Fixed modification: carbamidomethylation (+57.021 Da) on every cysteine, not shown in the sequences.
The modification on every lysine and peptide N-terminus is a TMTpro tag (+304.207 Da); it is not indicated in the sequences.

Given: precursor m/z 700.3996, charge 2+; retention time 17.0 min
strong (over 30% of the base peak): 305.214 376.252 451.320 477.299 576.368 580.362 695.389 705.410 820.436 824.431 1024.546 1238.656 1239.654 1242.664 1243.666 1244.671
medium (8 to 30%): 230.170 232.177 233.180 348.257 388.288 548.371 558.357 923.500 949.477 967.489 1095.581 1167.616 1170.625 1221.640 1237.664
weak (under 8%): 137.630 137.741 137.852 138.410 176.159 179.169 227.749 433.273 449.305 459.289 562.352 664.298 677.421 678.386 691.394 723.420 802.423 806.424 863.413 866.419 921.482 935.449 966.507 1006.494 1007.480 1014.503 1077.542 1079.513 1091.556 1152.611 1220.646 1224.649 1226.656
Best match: ATVEDEK
How sure: almost certain
Modifications: only the fixed ones
Molecular formula: C48[13C]14H104N10[15N]4O21
Calculated mass: 1398.7852 Da
Share of listed intensity explained: 50%
Cleavages seen: 6 of 6
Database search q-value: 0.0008
Precursor neutral mass: 1398.785 Da
Stretches of unproven order: none
Peak assignments: intact tag 305.21, a1 348.26, b1 376.25, a2 449.31, y1 451.32, b2-H2O 459.29, b2 477.30, a3 548.37, b3-H2O 558.36, y2-H2O 562.35, b3 576.37, y2 580.36, p-H2O++ 691.39, y3 695.39, b4 705.41, b5-H2O 802.42, y4-H2O 806.42, b5 820.44, y4 824.43, a6 921.48, y5 923.50, b6 949.48, y6 1024.55

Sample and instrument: Sample from Homo sapiens. Sample details: material: cells. The digestion used trypsin. Precursors were fragmented using HCD.